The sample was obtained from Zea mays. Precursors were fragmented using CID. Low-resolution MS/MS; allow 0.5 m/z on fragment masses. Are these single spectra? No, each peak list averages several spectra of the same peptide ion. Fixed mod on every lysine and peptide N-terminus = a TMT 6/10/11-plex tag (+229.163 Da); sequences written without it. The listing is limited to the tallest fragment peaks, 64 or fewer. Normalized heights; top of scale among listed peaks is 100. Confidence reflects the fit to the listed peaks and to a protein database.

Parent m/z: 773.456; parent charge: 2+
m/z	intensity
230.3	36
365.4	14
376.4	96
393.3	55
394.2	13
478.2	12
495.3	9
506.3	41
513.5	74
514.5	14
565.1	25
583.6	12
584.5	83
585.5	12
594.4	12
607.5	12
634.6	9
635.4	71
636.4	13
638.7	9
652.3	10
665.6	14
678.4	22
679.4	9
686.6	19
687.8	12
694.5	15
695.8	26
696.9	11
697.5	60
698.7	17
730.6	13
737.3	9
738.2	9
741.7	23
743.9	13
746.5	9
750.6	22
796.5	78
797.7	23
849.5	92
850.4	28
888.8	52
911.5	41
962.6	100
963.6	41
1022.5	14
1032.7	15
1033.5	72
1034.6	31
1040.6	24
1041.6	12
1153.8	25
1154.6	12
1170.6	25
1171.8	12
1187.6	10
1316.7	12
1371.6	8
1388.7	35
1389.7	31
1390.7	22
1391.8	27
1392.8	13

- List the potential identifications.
  YLEDVIAHK
Assignment confidence: confident, 99%

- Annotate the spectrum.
  962.6 → b6
376.4 → y1
849.5 → b5
584.5 → y3
796.5 → y5
513.5 → y2
1033.5 → b7
635.4 → b3
697.5 → y4
393.3 → b1
963.6 → b6 isotope
911.5 → y6
506.3 → b2
1034.6 → b7 isotope
850.4 → b5 isotope
1170.6 → b8
1153.8 → y8
1040.6 → y7
797.7 → y5 isotope
750.6 → b4
698.7 → y4 isotope
365.4 → a1
514.5 → y2 isotope
636.4 → b3 isotope
394.2 → b1 isotope
478.2 → a2
607.5 → a3
1154.6 → y8 isotope
1171.8 → b8 isotope
585.5 → y3 isotope
1041.6 → y7 isotope
495.3 → y2-18

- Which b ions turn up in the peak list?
  b1, b2, b3, b4, b5, b6, b7 and b8.

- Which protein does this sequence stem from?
  Large ribosomal subunit protein uL22 (RPL17, O48557), residues 47 to 55.

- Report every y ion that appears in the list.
  y1, y2, y3, y4, y5, y6, y7 and y8.

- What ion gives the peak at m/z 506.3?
  m/z 506.3: b2, the first 2 residues (YL), charge 1+.